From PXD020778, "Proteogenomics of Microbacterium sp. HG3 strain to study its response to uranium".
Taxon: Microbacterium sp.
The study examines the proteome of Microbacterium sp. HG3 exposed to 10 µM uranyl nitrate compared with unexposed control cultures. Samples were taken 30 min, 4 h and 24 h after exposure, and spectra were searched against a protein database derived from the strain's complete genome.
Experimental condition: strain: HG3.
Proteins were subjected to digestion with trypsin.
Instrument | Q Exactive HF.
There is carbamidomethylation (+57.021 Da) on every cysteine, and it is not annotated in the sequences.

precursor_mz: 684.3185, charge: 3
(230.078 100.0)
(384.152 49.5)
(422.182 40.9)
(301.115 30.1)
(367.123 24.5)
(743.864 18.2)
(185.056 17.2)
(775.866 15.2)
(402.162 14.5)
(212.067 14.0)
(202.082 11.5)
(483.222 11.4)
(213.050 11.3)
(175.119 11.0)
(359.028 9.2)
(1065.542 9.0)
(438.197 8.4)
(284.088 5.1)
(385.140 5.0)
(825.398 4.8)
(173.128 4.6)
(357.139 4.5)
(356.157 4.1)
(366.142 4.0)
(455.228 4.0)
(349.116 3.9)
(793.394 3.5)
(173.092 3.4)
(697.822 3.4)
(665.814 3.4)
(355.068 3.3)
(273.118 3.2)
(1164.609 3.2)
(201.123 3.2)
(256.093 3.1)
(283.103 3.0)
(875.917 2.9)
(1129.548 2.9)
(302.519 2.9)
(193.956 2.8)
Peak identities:
ion	m/z
int. AT	173.092
int. TV-CO	173.128
y1	175.119
int. TV	201.123
a2	202.082
b2-H2O	212.067
b2-NH3	213.050
b2	230.078
a3	273.118
b3-H2O	283.103
b3-NH3	284.088
b3	301.115
b4-H2O	384.152
b4-NH3	385.140
b4	402.162
y3	422.182
b5-H2O	483.222
y12-CH4SO(2+)	665.814
y12(2+)	697.822
y14-CH4SO(2+)	743.864
y14(2+)	775.866
y15-CH4SO(2+)	793.394
y15(2+)	825.398
y16(2+)	875.917
Rank 1: DNATVGVGM[+15.9949]GQVNRVDSCR
Assignment confidence: 0.90
PTMs: oxidation on M9
Elemental formula: C79H135N29O31S2
From protein: Bifunctional phosphoribosylaminoimidazolecarboxamide formyltransferase/IMP cyclohydrolase (purH, A0ACD4B8Z2)
Residues the ladder does not order: D1-N2, G6-V7, G8-D16, S17-C18